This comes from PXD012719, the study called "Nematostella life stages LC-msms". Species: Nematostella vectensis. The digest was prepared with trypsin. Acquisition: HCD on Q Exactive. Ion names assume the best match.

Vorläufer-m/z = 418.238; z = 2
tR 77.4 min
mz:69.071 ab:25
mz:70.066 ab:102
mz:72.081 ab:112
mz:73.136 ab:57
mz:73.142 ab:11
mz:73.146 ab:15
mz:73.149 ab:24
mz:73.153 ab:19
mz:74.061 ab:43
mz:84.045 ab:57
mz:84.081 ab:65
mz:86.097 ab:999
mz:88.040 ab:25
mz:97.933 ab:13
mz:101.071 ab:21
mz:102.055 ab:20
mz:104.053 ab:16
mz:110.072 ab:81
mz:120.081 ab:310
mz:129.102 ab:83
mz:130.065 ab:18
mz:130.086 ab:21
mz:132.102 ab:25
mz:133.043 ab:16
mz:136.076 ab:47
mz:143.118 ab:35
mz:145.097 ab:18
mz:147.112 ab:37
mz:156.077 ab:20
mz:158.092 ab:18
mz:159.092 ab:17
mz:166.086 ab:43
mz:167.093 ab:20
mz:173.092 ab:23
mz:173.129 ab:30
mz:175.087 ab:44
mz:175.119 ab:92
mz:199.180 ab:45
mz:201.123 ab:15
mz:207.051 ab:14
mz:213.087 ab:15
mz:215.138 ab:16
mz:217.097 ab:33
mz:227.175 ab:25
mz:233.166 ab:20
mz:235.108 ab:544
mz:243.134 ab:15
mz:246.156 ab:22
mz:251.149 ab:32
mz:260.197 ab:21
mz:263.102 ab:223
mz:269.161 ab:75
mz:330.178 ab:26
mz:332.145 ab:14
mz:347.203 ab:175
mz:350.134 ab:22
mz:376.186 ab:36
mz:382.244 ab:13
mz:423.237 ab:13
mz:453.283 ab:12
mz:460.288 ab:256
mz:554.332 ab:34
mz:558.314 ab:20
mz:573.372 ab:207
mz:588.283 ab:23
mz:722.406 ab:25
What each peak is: 175.119: y1 +R; 246.156: y2 +A; 347.203: y3 +T; 460.288: y4 +I; 573.372: y5 +L; 263.102: b2 +DF; 376.186: b3 +L; 158.092: y1-17; 330.178: y3-17; 88.040: a1; 235.108: a2; 145.097: internal TA-28; 173.092: internal TA; 199.180: internal LI-28; 215.138: internal IT; 227.175: internal LI; 74.061: imm. T; 86.097: imm. L/I; 120.081: imm. F
Top hit: DFLITAR
Conf.: 90%
PTMs: none; Chemical formula: C38H62N10O11; Bonds covered: 5 of 6; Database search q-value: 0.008; Protein's organism: Nematostella vectensis